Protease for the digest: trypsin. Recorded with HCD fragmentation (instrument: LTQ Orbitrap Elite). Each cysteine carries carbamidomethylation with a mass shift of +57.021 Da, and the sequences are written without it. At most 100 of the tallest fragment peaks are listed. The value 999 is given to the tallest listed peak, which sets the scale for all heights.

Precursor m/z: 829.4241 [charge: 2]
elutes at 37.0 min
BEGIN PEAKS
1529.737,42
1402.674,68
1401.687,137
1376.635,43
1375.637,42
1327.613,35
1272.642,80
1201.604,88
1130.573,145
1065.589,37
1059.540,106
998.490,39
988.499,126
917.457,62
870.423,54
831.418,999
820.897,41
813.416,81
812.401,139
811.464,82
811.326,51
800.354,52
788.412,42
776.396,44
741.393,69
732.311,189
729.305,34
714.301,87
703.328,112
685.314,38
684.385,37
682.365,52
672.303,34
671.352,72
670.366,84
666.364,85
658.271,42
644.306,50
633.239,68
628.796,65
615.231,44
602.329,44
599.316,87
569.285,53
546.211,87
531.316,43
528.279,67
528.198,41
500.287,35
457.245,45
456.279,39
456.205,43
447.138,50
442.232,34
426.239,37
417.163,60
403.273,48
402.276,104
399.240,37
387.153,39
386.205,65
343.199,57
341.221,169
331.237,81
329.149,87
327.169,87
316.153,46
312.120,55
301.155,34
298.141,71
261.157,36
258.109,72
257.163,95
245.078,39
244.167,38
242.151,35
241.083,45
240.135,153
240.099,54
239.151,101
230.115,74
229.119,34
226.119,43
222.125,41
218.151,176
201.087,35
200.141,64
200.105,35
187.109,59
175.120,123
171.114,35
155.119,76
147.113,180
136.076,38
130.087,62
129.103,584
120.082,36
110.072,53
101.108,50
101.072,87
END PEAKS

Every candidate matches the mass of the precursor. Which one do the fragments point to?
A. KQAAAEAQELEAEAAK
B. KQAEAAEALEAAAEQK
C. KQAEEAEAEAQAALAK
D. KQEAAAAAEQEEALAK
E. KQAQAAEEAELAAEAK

The answer is D. Matched ions (b and y): 9 for A, 10 for B, 11 for C, 24 for D and 5 for E.

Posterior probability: 99%
Annotated peaks: imm. Q 101.072, a(1) 101.108, y(1)-H2O 129.103, y(1)-NH3 130.087, y(1) 147.113, y(2)-H2O 200.141, y(2) 218.151, b(2)-H2O 239.151, b(2)-NH3 240.135, b(2) 257.163, int(QEA) 329.149, y(3) 331.237, b(3) 386.205, int(EQE) 387.153, y(4) 402.276, b(4) 457.245, a(5) 500.287, b(5) 528.279, y(5) 531.316, b(6) 599.316, b(12)++ 628.796, b(8) 741.393, y(7) 788.412, precursor-NH3++ 820.897, b(9) 870.423, y(8) 917.457, y(9) 988.499, b(10) 998.490, y(10) 1059.540, y(11) 1130.573, y(12) 1201.604, y(13) 1272.642, b(13) 1327.613, y(14) 1401.687, y(15) 1529.737